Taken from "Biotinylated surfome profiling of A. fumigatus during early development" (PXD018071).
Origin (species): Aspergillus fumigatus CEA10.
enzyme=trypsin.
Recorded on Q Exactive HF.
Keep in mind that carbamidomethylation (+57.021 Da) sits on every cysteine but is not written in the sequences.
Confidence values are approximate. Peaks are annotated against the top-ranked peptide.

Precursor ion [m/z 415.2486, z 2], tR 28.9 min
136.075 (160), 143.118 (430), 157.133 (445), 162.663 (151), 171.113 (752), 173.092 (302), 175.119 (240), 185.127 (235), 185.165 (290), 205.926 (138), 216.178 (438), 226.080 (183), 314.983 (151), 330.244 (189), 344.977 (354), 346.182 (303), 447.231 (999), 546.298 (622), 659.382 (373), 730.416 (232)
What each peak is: 175.119 [y1 +R] | 346.182 [y4 +GGG] | 447.231 [y5 +T] | 546.298 [y6 +V] | 659.382 [y7 +L] | 730.416 [y8 +A] | 171.113 [b2 +VA] | 143.118 [a2] | 157.133 [int(AL-CO)] | 185.127 [int(AL)]
Matches:
1) VALVTGGGR	high, 99%
Formula: C35H64N12O11
Monoisotopic mass: 828.4818 Da
Precursor error: +1.1 ppm
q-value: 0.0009
Protein match: Hydroxynaphthalene reductase arp2 (arp2, E9QUT3)
Location: 14-22
Precursor neutral mass: 828.483 Da
Residues the ladder does not order: none